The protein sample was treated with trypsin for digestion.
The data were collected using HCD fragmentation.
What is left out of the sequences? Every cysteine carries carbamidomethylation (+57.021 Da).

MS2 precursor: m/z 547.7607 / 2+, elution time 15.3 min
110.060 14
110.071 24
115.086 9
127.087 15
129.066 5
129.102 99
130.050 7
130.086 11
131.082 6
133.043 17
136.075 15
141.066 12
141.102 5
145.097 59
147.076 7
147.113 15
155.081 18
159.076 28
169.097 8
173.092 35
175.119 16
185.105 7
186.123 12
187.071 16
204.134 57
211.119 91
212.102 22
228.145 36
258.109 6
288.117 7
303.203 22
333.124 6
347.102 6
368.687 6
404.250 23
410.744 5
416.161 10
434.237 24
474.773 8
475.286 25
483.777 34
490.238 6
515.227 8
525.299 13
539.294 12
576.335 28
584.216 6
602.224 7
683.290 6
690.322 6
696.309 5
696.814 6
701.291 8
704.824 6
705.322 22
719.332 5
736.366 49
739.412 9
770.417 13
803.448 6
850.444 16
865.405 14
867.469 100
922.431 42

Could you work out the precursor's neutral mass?
Mass (neutral) 1093.507 Da, computed as (m/z − 1.00728) × 2.

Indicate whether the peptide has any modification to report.
No.

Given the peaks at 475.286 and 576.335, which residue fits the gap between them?
That is a gap of 101.049, so it matches threonine (T) (residue mass 101.048).

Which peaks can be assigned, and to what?
129.102 -> y_1-H2O; 130.086 -> y_1-NH3; 133.043 -> Imm-C(cam); 145.097 -> a_2; 147.113 -> y_1; 155.081 -> b_2-H2O; 173.092 -> b_2; 186.123 -> y_2-H2O; 204.134 -> y_2; 212.102 -> b_3-H2O; 288.117 -> internal TGE; 303.203 -> y_3; 333.124 -> internal CTA; 347.102 -> internal GEC; 368.687 -> y_7++; 404.250 -> y_4; 475.286 -> y_5; 576.335 -> y_6; 602.224 -> b_6-H2O; 719.332 -> y_7-NH3; 736.366 -> y_7; 865.405 -> y_8; 922.431 -> y_9

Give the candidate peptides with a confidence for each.
ATGECTATVGK
Match probability: 99%